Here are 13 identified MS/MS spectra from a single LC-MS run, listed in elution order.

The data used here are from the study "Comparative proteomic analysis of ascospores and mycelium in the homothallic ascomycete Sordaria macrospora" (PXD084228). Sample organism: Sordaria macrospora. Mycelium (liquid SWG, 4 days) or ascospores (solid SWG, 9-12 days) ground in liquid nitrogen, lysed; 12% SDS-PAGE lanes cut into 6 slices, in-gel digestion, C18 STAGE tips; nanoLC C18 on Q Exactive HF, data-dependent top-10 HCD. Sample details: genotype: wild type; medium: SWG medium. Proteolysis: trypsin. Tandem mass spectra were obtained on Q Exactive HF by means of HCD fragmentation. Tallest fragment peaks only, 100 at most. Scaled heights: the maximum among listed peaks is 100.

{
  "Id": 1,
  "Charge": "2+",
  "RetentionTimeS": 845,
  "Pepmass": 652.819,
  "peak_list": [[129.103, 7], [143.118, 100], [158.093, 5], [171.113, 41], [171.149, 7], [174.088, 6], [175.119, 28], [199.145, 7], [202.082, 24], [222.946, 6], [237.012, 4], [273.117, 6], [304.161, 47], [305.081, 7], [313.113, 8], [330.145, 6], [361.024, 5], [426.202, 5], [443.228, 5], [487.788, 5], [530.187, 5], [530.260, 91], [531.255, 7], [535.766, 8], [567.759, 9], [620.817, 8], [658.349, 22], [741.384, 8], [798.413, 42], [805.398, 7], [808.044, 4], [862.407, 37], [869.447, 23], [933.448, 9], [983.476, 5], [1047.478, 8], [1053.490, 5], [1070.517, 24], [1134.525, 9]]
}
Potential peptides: {"GISNAGM[+15.9949]KPEER": "confident, 99%"}
Intensity explained: 86%; Bond coverage: 9 of 11; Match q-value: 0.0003; Source protein: pyridoxal 5'-phosphate synthase (glutamine hydrolyzing) (SMACR_04671, A0A8S8ZUG5); Location: 288-299; Organism: Sordaria macrospora
Identified fragments: 143.118 is a2, 158.093 is y1-NH3, 171.113 is b2, 174.088 is SN-CO internal, 175.119 is y1, 202.082 is SN internal, 273.117 is SNA internal, 304.161 is y2, 426.202 is b5-NH3, 443.228 is b5, 530.260 is y4, 535.766 is y10-CH4SO²⁺, 567.759 is y10²⁺, 620.817 is precursor-CH4SO²⁺, 658.349 is y5, 798.413 is y7-CH4SO, 805.398 is y6, 862.407 is y7, 869.447 is y8-CH4SO, 933.448 is y8, 983.476 is b10-H2O, 1047.478 is y9, 1070.517 is y10-CH4SO, 1134.525 is y10

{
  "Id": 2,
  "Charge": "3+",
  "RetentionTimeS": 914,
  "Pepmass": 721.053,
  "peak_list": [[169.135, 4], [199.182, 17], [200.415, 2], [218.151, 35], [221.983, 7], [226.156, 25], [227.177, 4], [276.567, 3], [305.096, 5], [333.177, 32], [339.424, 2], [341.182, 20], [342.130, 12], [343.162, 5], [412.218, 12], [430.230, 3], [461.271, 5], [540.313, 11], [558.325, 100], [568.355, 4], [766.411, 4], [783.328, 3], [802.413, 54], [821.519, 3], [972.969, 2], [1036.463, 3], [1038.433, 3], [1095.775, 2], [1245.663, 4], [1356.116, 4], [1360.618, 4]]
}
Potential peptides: {"LIANRPRPEGSAPEDPKDAK": "fairly confident, 90%"}
Intensity explained: 85%; Bond coverage: 7 of 19; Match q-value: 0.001; Source protein: Methylenetetrahydrofolate dehydrogenase [NAD(+)] (SMACR_00239, A0A8S9A912); Location: 358-377; Organism: Sordaria macrospora
Identified fragments: 199.182 is a2, 218.151 is y2, 226.156 is PK internal, 227.177 is b2, 333.177 is y3, 341.182 is DPK internal, 342.130 is PED internal, 412.218 is PKDA internal, 461.271 is y4, 540.313 is y5-H2O, 558.325 is y5, 568.355 is b5, 802.413 is b15²⁺, 821.519 is b7, 1245.663 is b12-NH3

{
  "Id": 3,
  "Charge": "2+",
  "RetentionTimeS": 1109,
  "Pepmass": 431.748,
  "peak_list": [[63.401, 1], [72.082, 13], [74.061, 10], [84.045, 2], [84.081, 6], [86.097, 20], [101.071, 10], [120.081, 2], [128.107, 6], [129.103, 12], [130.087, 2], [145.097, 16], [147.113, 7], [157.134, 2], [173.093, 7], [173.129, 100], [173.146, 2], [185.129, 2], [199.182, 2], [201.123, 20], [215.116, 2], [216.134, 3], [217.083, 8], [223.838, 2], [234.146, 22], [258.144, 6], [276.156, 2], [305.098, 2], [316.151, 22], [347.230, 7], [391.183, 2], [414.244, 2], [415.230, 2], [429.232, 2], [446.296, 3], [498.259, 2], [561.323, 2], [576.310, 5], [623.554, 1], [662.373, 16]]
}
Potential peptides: {"TVTDVISK": "confident, 99%"}
Intensity explained: 78%; Bond coverage: 6 of 7; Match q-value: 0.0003
Identified fragments: 72.082 is V immonium, 74.061 is a1, 84.081 is K-NH3 immonium, 86.097 is L/I immonium, 129.103 is y1-H2O, 130.087 is y1-NH3, 147.113 is y1, 173.129 is a2, 201.123 is b2, 216.134 is y2-H2O, 217.083 is TD internal, 234.146 is y2, 316.151 is VTD internal, 347.230 is y3, 429.232 is TDVI internal, 446.296 is y4, 498.259 is b5-H2O, 561.323 is y5, 662.373 is y6

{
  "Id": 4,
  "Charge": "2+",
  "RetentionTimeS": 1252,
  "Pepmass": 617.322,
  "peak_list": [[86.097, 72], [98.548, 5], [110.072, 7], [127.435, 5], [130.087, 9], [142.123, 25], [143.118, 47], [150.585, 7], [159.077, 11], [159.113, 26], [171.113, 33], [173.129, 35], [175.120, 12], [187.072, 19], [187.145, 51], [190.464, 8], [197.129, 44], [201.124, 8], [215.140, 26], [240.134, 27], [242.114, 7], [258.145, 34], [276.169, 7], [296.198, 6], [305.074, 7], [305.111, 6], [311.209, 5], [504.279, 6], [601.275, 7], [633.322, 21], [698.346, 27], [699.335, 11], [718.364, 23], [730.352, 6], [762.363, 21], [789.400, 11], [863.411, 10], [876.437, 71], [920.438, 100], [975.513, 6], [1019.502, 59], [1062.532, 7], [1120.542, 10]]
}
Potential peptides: {"ITVGTEEEVTR": "confident, 99%"}
Intensity explained: 59%; Bond coverage: 9 of 10; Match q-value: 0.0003; Source protein: histidinol-phosphate transaminase (SMACR_00990, A0A8S8ZLS9); Location: 378-388; Organism: Sordaria macrospora
Identified fragments: 86.097 is L/I immonium, 159.077 is GT internal, 173.129 is TV-CO internal, 175.120 is y1, 187.145 is a2, 197.129 is b2-H2O, 201.124 is TV internal, 215.140 is b2, 240.134 is TVG-H2O internal, 258.145 is TVG internal, 276.169 is y2, 296.198 is b3-H2O, 504.279 is y4, 633.322 is y5, 762.363 is y6, 863.411 is y7, 920.438 is y8, 1019.502 is y9, 1120.542 is y10

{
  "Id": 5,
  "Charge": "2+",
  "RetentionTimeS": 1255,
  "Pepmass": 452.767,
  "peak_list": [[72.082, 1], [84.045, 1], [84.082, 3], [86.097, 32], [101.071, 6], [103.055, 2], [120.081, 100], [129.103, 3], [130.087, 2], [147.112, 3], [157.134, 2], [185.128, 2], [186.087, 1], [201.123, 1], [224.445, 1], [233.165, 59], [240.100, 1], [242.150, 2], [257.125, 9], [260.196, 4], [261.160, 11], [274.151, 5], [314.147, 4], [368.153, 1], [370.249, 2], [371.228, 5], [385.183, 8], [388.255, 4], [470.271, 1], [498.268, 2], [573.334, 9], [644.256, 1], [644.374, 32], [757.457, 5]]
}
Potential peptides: {"FLAGQQLK": "confident, 99%"}
Intensity explained: 94%; Bond coverage: 6 of 7; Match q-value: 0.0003; Source protein: D-isomer specific 2-hydroxyacid dehydrogenase NAD-binding domain-containing protein (SMACR_09303, A0A8S8ZUD4); Location: 332-339; Organism: Sordaria macrospora
Identified fragments: 84.045 is Q-NH3 immonium, 84.082 is K-NH3 immonium, 86.097 is L/I immonium, 101.071 is Q immonium, 120.081 is F immonium, 129.103 is y1-H2O, 130.087 is y1-NH3, 147.112 is y1, 157.134 is LA-CO internal, 185.128 is LA internal, 186.087 is GQ internal, 233.165 is a2, 242.150 is QL internal, 257.125 is QQ internal, 260.196 is y2, 261.160 is b2, 314.147 is GQQ internal, 371.228 is y3-NH3, 385.183 is AGQQ internal, 388.255 is y3, 573.334 is y5, 644.374 is y6, 757.457 is y7

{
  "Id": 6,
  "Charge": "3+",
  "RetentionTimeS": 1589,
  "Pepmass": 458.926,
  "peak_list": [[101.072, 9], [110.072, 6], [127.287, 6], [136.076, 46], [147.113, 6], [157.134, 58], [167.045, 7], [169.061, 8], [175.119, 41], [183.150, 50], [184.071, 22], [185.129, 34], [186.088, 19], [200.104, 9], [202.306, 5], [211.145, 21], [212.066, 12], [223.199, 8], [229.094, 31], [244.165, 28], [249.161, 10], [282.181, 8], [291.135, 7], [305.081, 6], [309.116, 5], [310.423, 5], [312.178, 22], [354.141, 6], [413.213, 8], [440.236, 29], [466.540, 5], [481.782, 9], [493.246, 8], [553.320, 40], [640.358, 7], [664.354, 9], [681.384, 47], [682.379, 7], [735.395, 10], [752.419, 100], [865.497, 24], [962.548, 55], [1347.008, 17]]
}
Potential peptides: {"LANNPLAQLQHR": "confident, 99%"}
Intensity explained: 74%; Bond coverage: 9 of 11; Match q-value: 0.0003; Source protein: Eukaryotic translation initiation factor 3 subunit E (INT6, A0A8S9A3I4); Location: 216-227; Organism: Sordaria macrospora
Identified fragments: 101.072 is Q immonium, 110.072 is H immonium, 157.134 is a2, 175.119 is y1, 183.150 is PL-CO internal, 185.129 is b2, 186.088 is AN internal, 200.104 is AQ internal, 211.145 is PL internal, 229.094 is NN internal, 282.181 is PLA internal, 312.178 is y2, 413.213 is b4, 440.236 is y3, 481.782 is y8²⁺, 493.246 is b5-NH3, 553.320 is y4, 664.354 is y5-NH3, 681.384 is y5, 735.395 is y6-NH3, 752.419 is y6, 865.497 is y7, 962.548 is y8

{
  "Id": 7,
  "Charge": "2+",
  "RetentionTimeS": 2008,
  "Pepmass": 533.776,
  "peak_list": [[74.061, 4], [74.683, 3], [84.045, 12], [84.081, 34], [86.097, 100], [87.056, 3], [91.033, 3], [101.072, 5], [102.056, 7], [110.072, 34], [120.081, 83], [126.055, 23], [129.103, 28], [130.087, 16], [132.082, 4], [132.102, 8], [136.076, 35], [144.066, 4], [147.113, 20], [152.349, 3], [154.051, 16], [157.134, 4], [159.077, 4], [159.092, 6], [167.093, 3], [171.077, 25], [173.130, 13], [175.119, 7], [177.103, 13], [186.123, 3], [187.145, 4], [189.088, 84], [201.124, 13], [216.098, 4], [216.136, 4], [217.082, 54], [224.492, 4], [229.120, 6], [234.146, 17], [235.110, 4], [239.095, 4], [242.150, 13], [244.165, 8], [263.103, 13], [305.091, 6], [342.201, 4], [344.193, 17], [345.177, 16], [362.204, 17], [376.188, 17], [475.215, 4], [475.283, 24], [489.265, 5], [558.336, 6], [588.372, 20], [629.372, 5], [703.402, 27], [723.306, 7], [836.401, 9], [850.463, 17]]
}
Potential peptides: {"SEFDIIQSK": "confident, 99%"}
Intensity explained: 70%; Bond coverage: 7 of 8; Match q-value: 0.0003; Source protein: Phosphotransferase (SMACR_05818, A0A8S8ZJH6); Location: 134-142; Organism: Sordaria macrospora
Identified fragments: 84.045 is E-H2O immonium, 84.081 is K-NH3 immonium, 86.097 is L/I immonium, 101.072 is Q immonium, 102.056 is E immonium, 120.081 is F immonium, 129.103 is y1-H2O, 130.087 is y1-NH3, 147.113 is y1, 189.088 is a2, 201.124 is DI-CO internal, 216.098 is QS internal, 216.136 is y2-H2O, 217.082 is b2, 229.120 is DI internal, 234.146 is y2, 235.110 is FD-CO internal, 242.150 is IQ internal, 263.103 is FD internal, 342.201 is DII internal, 344.193 is y3-H2O, 345.177 is y3-NH3, 362.204 is y3, 376.188 is FDI internal, 475.283 is y4, 588.372 is y5, 703.402 is y6, 850.463 is y7

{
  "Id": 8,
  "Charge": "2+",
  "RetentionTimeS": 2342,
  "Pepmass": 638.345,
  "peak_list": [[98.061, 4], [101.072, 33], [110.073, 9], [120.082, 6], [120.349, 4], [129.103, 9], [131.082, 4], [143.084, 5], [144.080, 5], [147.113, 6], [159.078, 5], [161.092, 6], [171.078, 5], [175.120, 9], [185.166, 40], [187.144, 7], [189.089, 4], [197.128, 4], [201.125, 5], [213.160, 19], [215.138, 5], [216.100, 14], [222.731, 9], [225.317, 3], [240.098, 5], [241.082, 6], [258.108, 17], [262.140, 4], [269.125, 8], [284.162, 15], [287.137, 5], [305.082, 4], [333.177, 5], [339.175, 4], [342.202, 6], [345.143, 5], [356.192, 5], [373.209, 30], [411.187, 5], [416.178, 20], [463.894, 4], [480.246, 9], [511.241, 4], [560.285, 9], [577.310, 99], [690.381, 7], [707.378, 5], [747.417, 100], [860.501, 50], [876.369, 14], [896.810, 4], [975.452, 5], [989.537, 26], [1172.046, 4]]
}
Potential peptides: {"ASQELGLPGTFR": "fairly confident, 90%"}
Intensity explained: 59%; Bond coverage: 6 of 11; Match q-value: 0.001; Source protein: FAD dependent oxidoreductase domain-containing protein (SMACR_02862, A0A8S8ZS38); Location: 140-151; Organism: Sordaria macrospora
Identified fragments: 101.072 is Q immonium, 120.082 is F immonium, 131.082 is a2, 159.078 is b2, 175.120 is y1, 216.100 is SQ internal, 240.098 is QE-H2O internal, 258.108 is QE internal, 269.125 is b3-H2O, 287.137 is b3, 345.143 is SQE internal, 416.178 is b4, 560.285 is y5-NH3, 577.310 is y5, 747.417 is y7, 860.501 is y8, 989.537 is y9
Probably co-isolated: IVEVQQVFADK (2+, m/z 638.36): 147.113 is y1, 213.160 is b2, 262.140 is y2, 333.177 is y3, 342.202 is b3, 480.246 is y4, 707.378 is y6

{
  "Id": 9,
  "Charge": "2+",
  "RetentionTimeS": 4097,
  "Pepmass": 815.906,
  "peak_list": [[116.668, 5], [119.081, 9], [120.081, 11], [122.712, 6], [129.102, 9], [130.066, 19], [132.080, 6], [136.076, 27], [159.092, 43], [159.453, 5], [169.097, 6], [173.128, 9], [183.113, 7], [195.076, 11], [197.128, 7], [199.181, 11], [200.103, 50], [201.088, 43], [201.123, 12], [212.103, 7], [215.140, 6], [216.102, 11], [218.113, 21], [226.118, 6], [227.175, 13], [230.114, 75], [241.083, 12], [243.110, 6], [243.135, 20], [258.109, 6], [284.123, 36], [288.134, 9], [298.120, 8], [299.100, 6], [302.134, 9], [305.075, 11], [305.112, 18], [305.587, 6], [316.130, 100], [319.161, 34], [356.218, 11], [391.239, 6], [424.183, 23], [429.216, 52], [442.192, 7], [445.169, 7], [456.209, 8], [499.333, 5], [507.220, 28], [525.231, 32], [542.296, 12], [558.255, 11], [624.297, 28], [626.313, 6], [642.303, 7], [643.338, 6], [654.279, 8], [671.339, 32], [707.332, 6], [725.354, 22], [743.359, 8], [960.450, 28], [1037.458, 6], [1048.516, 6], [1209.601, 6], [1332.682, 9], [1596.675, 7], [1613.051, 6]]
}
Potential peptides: {"WELLEPADGTTVTQA": "fairly confident, 90%"}
Intensity explained: 45%; Bond coverage: 6 of 14; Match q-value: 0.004; Source protein: Homoserine kinase (SMACR_07850, A0A8S8ZLQ3); Location: 345-359; Organism: Sordaria macrospora
Identified fragments: 159.092 is W immonium, 200.103 is y2-H2O, 201.088 is y2-NH3, 218.113 is y2, 284.123 is PAD internal, 288.134 is a2, 298.120 is b2-H2O, 302.134 is y3-NH3, 316.130 is b2, 319.161 is y3, 356.218 is ELL internal, 429.216 is b3, 442.192 is PADGT internal, 542.296 is b4, 671.339 is b5, 960.450 is y10

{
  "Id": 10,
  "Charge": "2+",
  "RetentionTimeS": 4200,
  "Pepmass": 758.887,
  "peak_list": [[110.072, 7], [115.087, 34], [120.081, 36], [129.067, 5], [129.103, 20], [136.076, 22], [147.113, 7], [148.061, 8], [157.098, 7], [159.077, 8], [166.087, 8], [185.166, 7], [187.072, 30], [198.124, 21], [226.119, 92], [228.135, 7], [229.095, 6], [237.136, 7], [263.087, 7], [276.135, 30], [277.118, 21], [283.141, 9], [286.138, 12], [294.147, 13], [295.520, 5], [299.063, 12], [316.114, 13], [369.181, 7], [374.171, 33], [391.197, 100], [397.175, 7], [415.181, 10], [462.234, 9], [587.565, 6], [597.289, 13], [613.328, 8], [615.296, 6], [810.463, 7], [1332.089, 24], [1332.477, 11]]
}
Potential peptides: {"VGEEVSILNNAPQF": "confident, 99%"}
Intensity explained: 47%; Bond coverage: 7 of 13; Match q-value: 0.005; Source protein: Fe-S cluster assembly protein DRE2 (SMACR_05572, A0A8S8ZBV5); Location: 308-321; Organism: Sordaria macrospora
Identified fragments: 120.081 is F immonium, 129.103 is a2, 157.098 is b2, 166.087 is y1, 276.135 is y2-H2O, 277.118 is y2-NH3, 283.141 is NAP internal, 286.138 is b3, 294.147 is y2, 316.114 is GEE internal, 374.171 is y3-NH3, 391.197 is y3, 397.175 is b4-H2O, 415.181 is b4, 462.234 is y4

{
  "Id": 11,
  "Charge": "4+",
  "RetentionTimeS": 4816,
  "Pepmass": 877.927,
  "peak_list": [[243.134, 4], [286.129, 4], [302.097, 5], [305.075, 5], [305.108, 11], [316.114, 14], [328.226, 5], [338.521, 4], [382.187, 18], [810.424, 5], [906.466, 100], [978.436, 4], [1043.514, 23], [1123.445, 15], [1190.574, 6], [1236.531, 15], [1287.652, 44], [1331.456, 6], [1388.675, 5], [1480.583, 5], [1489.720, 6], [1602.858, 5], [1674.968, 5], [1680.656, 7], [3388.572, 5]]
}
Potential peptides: {"DGENSTFDKELEDAEIIITTPFHPGYLTAER": "fairly confident, 90%"}
Intensity explained: 72%; Bond coverage: 12 of 30; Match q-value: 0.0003; Source protein: Formate dehydrogenase (SMACR_02657, A0A8S9A2M9); Location: 122-152; Organism: Sordaria macrospora
Identified fragments: 302.097 is b3, 906.466 is y8, 1043.514 is y9, 1123.445 is b10, 1190.574 is y10, 1236.531 is b11, 1287.652 is y11, 1388.675 is y12, 1480.583 is b13, 1489.720 is y13, 1602.858 is y14, 1680.656 is b15

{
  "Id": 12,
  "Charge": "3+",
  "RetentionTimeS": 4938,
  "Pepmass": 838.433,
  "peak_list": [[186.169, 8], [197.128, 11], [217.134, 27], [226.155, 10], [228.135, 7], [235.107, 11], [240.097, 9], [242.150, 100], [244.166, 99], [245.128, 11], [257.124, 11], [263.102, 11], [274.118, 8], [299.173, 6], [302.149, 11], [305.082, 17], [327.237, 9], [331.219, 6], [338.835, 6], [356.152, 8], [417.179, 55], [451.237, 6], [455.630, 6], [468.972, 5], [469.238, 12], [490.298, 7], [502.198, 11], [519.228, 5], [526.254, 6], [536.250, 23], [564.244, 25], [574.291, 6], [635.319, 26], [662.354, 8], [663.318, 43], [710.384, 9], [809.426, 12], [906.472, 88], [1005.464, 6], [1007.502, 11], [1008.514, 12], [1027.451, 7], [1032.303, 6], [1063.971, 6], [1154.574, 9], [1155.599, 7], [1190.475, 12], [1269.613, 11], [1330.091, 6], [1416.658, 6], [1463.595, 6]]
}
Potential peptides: {"GIAIGSGATLQQFDFTPFGDFVPK": "fairly confident, 90%"}
Intensity explained: 74%; Bond coverage: 10 of 23; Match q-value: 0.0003; Source protein: FAD-binding domain-containing protein (SMACR_05072, A0A8S8ZVL4); Location: 78-101; Organism: Sordaria macrospora
Identified fragments: 197.128 is VP internal, 217.134 is PF-CO internal, 226.155 is y2-H2O, 235.107 is FD-CO internal, 242.150 is b3, 244.166 is y2, 245.128 is PF internal, 257.124 is QQ internal, 263.102 is FD internal, 302.149 is PFG internal, 417.179 is PFGD internal, 490.298 is y4, 564.244 is PFGDF internal, 635.319 is y11²⁺, 662.354 is y6, 663.318 is PFGDFV internal, 710.384 is b9-H2O, 809.426 is y7, 906.472 is y8, 1007.502 is y9, 1008.514 is y9+i, 1154.574 is y10, 1269.613 is y11, 1416.658 is y12

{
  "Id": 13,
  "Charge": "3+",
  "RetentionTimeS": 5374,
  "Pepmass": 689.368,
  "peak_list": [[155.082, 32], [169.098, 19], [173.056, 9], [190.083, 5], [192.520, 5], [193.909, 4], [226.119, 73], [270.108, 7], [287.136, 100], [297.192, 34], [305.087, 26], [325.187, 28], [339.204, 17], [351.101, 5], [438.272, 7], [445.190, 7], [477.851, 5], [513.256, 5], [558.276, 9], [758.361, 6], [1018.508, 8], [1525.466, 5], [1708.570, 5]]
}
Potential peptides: {"ITDDLLAEFPQLVPAGVPGN": "fairly confident, 90%"}
Intensity explained: 64%; Bond coverage: 5 of 19; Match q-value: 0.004; Source protein: COP9 signalosome complex subunit 4 (SMACR_00307, A0A8S9A4J9); Location: 417-436; Organism: Sordaria macrospora
Identified fragments: 173.056 is y2-NH3, 190.083 is y2, 226.119 is PAG internal, 270.108 is y3-NH3, 287.136 is y3, 325.187 is VPAG internal, 339.204 is PQL internal, 438.272 is PQLV internal, 445.190 is b4, 558.276 is b5, 1018.508 is b9